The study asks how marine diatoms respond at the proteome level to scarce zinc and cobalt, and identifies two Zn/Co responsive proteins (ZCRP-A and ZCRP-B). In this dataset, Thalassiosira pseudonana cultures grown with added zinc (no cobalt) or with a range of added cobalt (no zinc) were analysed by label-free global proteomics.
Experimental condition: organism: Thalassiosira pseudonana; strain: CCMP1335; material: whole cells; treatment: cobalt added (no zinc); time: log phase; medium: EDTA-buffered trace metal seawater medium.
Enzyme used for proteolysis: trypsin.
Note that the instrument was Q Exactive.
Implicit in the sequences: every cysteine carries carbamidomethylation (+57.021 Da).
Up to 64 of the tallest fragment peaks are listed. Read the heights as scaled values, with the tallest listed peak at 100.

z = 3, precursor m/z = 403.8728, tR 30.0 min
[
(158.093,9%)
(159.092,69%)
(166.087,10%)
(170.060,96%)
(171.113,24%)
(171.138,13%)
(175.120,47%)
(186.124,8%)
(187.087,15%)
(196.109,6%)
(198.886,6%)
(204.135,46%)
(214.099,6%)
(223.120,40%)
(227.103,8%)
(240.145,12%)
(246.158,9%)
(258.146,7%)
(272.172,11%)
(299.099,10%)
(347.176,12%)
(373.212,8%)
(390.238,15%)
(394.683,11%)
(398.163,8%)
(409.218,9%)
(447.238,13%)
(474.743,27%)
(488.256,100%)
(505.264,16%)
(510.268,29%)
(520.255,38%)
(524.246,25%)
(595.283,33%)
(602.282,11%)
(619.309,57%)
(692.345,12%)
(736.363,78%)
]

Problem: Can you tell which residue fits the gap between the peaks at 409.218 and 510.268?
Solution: The gap equals 101.050 and corresponds to threonine (T), which has a residue mass of 101.048.

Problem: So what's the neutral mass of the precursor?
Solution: It comes to 1208.597 Da, via (m/z − 1.00728) × 3.

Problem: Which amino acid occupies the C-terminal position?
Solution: R (arginine).

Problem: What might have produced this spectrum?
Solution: GIM[Oxidation]RPETYAR [very high]

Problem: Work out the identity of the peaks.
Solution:
y8-CH4SO^2: 488.256
y6: 736.363
y1: 175.120
y8^2: 520.255
y4: 510.268
b2: 171.113
y2: 246.158
y1-NH3: 158.093
y3: 409.218

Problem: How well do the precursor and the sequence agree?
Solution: m/z calculated: 403.8730. Resulting error: -0.5 ppm.

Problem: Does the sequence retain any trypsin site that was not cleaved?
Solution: Zero.